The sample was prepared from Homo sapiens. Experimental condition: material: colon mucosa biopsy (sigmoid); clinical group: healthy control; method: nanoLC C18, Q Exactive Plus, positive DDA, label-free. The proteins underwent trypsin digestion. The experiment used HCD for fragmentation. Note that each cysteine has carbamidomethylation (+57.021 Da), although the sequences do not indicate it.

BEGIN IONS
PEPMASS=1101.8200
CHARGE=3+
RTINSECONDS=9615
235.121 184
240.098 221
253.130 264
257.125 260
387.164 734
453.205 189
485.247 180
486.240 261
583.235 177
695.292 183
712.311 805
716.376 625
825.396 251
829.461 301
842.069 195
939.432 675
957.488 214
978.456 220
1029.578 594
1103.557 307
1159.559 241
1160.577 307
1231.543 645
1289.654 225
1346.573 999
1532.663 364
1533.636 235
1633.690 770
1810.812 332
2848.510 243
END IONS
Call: QQFVEYDKNSDDTVTWDEYNIQMYDR with an M+1 precursor (0.90)
PTMs: none; Intensity explained: 58%; Protein match: Reticulocalbin-2 (RCN2, Q14257); Protein positions: 104-129; Species: Homo sapiens; Observed mass: 3302.438 Da (M+1 peak)
Interpreted peaks: 240.098: b2-NH3 | 257.125: b2 | 387.164: b3-NH3 | 453.205: y3 | 485.247: b4-H2O | 486.240: b4-NH3 | 695.292: y5-NH3 | 712.311: y5 | 825.396: y6 | 939.432: y7 | 1231.543: y9 | 1346.573: y10 | 1532.663: y11 | 1633.690: y12